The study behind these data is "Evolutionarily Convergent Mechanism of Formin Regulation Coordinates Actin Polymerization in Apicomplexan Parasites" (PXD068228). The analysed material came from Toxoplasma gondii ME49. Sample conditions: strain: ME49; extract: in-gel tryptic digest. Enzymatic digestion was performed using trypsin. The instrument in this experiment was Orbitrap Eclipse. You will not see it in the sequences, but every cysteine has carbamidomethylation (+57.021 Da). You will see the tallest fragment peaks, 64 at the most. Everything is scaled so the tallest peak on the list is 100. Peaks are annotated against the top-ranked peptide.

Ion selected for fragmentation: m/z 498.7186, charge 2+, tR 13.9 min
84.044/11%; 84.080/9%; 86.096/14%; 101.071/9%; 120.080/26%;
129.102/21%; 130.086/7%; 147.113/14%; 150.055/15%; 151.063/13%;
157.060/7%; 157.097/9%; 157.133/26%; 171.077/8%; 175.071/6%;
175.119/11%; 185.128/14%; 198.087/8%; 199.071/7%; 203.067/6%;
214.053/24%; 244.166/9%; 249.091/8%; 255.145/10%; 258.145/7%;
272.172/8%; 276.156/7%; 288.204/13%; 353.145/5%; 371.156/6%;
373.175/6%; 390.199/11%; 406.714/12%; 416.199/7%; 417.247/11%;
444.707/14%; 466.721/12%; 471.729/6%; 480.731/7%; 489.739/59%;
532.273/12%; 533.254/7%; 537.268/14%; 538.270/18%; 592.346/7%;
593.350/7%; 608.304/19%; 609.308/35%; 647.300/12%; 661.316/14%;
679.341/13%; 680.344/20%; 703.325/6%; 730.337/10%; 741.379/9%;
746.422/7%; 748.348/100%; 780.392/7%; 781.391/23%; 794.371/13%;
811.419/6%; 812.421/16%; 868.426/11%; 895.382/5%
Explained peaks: 175.119 y1; 288.204 y2; 417.247 y3; 532.273 y4; 661.316 y5; 748.348 y6; 895.382 y7; 249.091 b2; 730.337 y6-H2O; 466.721 parent-CH4SO^2; 84.044 immonium E-H2O; 86.096 immonium L/I
Suggested sequence: TM[Oxidation]SEDELR [high]
Modified residues: oxidation on M2
Molecular formula: C38H65N11O18S
Error: -0.3 ppm
Bonds covered: 7 of 7
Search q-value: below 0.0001
Another precursor seems to contribute: QSTAAFNEK/2 at m/z 498.24, with 147.113 y1; 276.156 y2; 390.199 y3; 537.268 y4; 608.304 y5; 679.341 y6; 780.392 y7